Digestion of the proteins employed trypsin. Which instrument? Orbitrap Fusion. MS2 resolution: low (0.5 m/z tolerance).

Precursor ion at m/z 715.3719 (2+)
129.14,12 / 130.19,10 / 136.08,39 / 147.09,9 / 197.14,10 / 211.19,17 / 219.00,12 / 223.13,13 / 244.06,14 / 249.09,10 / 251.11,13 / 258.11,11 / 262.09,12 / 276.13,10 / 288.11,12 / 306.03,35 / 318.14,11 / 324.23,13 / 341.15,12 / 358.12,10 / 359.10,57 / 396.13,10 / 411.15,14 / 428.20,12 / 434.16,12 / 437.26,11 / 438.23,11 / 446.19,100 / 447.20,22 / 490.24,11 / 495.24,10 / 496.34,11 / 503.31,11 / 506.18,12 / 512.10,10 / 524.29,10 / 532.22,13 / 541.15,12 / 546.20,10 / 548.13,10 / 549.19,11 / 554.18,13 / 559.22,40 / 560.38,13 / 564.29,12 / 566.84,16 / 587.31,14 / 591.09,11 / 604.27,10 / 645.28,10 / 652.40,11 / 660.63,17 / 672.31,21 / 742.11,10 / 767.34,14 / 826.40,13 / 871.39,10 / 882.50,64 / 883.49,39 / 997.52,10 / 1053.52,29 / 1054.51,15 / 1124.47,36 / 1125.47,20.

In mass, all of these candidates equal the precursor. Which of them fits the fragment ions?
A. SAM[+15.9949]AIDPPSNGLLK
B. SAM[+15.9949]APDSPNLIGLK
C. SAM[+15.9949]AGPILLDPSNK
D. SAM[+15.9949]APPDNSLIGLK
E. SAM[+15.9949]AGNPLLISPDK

E. b and y ions matched: 6 for A, 5 for B, 7 for C, 5 for D and 14 for E.

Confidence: near certain
Fragment matches: 147.09 (y1), 244.06 (y2-H2O), 262.09 (y2), 288.11 (b3-H2O), 306.03 (b3), 341.15 (y3-H2O), 359.10 (y3), 434.16 (b5), 446.19 (y4), 447.20 (y4 13C), 548.13 (b6), 559.22 (y5), 560.38 (y5 13C), 645.28 (b7), 672.31 (y6), 871.39 (b9), 882.50 (y8), 883.49 (y8 13C), 1053.52 (y10 or b11-H2O), 1124.47 (y11), 1125.47 (y11 13C)